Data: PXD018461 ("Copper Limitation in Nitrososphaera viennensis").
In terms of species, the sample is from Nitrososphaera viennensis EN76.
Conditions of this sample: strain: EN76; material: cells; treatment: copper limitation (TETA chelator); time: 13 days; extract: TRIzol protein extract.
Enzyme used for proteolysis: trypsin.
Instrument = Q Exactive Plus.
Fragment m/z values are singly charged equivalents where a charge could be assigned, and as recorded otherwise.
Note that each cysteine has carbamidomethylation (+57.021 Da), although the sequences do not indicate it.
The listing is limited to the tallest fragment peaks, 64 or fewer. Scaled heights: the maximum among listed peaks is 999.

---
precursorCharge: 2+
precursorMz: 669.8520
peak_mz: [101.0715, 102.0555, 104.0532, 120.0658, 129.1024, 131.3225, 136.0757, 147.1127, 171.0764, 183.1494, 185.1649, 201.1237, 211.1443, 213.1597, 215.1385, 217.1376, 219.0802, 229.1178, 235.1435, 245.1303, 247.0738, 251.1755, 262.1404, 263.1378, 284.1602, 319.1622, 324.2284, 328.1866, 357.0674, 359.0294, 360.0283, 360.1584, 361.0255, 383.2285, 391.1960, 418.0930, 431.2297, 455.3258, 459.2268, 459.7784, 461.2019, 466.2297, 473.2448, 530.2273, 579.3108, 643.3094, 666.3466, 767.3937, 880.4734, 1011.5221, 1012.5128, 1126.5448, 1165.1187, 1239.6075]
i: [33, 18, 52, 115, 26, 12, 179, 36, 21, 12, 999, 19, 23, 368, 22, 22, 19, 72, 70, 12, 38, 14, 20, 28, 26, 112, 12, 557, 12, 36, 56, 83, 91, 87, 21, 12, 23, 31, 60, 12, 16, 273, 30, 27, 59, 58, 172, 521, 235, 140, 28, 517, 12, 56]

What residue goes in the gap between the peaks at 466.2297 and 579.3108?
Spacing 113.0811 -> leucine or isoleucine (L/I), residue mass 113.0841.

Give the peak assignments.
185.1649 is a2, 328.1866 is b3, 767.3937 is y7, 1126.5448 is y10, 213.1597 is b2, 466.2297 is y4, 880.4734 is y8, 666.3466 is y6, 1011.5221 is y9, 319.1622 is y3, 360.1584 is internal-LDM, 229.1178 is internal-LD, 459.2268 is b4, 579.3108 is y5, 104.0532 is Imm-M, 247.0738 is internal-DM, 147.1127 is y1, 473.2448 is internal-LDMI, 129.1024 is y1-H2O, 431.2297 is a4, 215.1385 is internal-IT, 217.1376 is internal-MI-CO, 262.1404 is y2, 201.1237 is internal-SI, 219.0802 is internal-DM-CO, 245.1303 is internal-MI

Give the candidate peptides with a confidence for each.
VLDMITSIFGDK
Estimated confidence: 0.99

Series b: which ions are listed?
b2, b3 and b4.

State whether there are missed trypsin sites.
Zero.

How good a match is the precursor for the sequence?
The mass error is -0.5 ppm, as the calculated m/z is 669.8523.

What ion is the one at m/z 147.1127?
The ion at m/z 147.1127 is y1, corresponding to the last residue (K), charge 1+.